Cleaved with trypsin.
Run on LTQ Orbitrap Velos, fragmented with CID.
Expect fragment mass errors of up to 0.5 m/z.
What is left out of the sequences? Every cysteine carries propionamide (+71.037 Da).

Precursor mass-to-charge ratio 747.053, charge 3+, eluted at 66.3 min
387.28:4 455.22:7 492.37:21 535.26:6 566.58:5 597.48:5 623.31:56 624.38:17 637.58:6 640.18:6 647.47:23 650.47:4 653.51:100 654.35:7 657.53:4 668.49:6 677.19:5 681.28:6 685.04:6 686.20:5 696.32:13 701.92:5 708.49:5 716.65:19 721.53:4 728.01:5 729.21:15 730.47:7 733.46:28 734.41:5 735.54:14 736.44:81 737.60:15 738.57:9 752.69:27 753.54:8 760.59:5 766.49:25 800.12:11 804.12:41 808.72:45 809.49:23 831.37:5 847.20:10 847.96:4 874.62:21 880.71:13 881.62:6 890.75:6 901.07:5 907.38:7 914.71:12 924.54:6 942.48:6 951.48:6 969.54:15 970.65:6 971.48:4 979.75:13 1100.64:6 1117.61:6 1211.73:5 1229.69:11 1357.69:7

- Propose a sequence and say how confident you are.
  [Gln->pyro-Glu]-QAVPLMITERPLVGTDMEQK
ID confidence: high

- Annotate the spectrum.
  * 387.28 = y3-NH3
* 492.37 = b5
* 535.26 = y4
* 623.31 = b6
* 624.38 = b6 iso1
* 637.58 = y11++
* 650.47 = y5
* 653.51 = y17+++
* 701.92 = y12++
* 716.65 = b13++
* 733.46 = y6-H2O
* 736.44 = b7
* 737.60 = b7 iso1
* 752.69 = y13++
* 800.12 = y14-H2O++
* 808.72 = y14++ or y7
* 874.62 = y15++
* 907.38 = y8
* 979.75 = y17++
* 1117.61 = y10